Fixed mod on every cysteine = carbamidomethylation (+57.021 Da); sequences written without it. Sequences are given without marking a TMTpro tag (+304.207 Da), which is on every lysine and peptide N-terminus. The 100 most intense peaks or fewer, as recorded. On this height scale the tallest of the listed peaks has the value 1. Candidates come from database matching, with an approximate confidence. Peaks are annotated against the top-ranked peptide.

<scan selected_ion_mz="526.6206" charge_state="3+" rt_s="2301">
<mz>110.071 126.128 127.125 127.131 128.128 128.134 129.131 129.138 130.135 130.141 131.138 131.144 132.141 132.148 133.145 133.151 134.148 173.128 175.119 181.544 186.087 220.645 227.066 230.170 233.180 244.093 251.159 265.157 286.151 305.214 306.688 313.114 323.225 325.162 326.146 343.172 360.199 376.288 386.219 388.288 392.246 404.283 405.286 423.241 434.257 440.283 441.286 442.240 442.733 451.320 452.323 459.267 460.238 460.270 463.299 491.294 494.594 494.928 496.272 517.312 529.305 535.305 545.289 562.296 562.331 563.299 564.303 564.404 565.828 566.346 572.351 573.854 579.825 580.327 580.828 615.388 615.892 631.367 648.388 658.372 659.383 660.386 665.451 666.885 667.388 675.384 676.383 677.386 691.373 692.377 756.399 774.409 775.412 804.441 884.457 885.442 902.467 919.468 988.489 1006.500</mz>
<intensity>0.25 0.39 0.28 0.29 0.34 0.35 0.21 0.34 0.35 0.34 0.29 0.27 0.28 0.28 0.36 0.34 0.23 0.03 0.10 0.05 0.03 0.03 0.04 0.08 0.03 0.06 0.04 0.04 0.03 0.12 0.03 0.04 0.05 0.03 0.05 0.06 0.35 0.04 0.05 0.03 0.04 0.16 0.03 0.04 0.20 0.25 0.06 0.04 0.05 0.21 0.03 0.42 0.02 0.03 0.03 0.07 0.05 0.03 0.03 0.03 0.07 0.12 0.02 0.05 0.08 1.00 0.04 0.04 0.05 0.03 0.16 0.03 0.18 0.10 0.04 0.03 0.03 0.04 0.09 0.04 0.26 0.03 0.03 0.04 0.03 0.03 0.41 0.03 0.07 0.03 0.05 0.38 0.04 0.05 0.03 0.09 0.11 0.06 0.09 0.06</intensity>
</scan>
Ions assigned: {"563.299": "b2", "459.267": "y4", "676.383": "b3", "126.128": "reporter", "774.409": "y7", "133.145": "reporter", "128.134": "reporter", "360.199": "y3", "130.135": "reporter", "128.128": "reporter", "129.138": "reporter", "133.151": "reporter", "130.141": "reporter", "127.131": "reporter", "131.138": "reporter", "132.141": "reporter", "132.148": "reporter", "127.125": "reporter", "131.144": "reporter", "659.383": "y6", "134.148": "reporter", "129.131": "reporter", "434.257": "b1", "572.351": "y5", "305.214": "intact tag", "535.305": "a2", "902.467": "y8", "175.119": "y1", "988.489": "b6-H2O", "648.388": "a3", "885.442": "y8-NH3", "343.172": "y3-NH3", "1006.500": "b6", "244.093": "QD internal", "919.468": "b5", "804.441": "b4", "756.399": "y7-H2O", "442.733": "y8-H2O++", "564.303": "b2 M+1", "775.412": "y7 M+1", "658.372": "b3-H2O", "442.240": "y4-NH3", "186.087": "GQ internal", "884.457": "y8-H2O", "460.270": "y4 M+1", "677.386": "b3 M+1", "286.151": "y2-NH3", "660.386": "y6 M+1", "545.289": "b2-H2O"}
Candidates, best first:
1) EEIQDSLVGQR - confident
PTMs: only the fixed ones; Formula: C60[13C]7H113N17[15N]2O24; Calculated mass: 1576.8381 Da; Matched intensity: 76%; Protein match: Serine/threonine-protein kinase MARK2 (Mark2, Q05512); Location: 340-350; Protein's organism: Mus musculus; Precursor neutral mass: 1576.840 Da

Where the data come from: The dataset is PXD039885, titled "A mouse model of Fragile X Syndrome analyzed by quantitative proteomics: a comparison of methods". Species sampled: Mus musculus. Peptides were generated by digestion with trypsin. Mass spectrometer Orbitrap Eclipse, fragmentation HCD.